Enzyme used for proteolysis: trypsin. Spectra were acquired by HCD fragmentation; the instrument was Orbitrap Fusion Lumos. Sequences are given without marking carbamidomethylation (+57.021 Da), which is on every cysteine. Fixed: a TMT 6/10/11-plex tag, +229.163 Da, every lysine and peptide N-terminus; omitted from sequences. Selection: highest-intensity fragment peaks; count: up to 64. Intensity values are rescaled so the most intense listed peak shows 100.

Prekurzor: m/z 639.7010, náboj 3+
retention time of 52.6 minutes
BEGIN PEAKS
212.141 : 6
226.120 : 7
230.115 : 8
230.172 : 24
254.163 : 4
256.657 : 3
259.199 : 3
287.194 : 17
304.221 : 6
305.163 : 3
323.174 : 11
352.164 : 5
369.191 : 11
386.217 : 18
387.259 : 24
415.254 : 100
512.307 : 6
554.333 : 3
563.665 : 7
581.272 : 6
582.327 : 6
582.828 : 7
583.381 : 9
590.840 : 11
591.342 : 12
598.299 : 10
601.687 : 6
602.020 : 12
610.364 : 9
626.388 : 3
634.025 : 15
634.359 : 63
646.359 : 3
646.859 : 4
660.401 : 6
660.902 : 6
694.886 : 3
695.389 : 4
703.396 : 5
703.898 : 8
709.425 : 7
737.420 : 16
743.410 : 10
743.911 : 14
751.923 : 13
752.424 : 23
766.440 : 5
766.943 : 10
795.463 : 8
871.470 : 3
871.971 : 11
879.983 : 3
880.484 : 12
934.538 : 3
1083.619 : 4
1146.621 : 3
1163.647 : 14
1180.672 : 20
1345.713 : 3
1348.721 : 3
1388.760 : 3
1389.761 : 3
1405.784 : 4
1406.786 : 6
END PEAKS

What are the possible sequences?
1. GQPPQPGAKPDRPN: 0.99

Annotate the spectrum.
226.120  int(QP)
230.115  y_2
230.172  cleaved tag
254.163  int(RP)
259.199  a_1
287.194  b_1
323.174  int(QPP)
369.191  y_3-NH3
386.217  y_3
387.259  a_2
415.254  b_2
512.307  b_3
581.272  y_5-NH3
582.327  y_9-NH3^2
582.828  y_9-NH3^2 13C
583.381  int(PGAK)
590.840  y_9^2
591.342  y_9^2 13C
598.299  y_5
634.025  p-NH3^3
646.359  y_10-NH3^2
646.859  y_10-NH3^2 13C
660.401  b_9^2
660.902  b_9^2 13C
694.886  y_11-NH3^2
695.389  y_11-NH3^2 13C
703.396  y_11^2
703.898  y_11^2 13C
709.425  a_5
737.420  b_5
743.410  y_12-NH3^2
743.911  y_12-NH3^2 13C
751.923  y_12^2
752.424  y_12^2 13C
766.440  b_11^2
795.463  int(PGAKPD)
1083.619  y_8
1163.647  y_9-NH3
1180.672  y_9
1388.760  y_11-NH3
1389.761  y_11-NH3 13C
1405.784  y_11
1406.786  y_11 13C

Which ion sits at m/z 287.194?
That peak, m/z 287.194, is b_1: the first residue (G), charge 1+.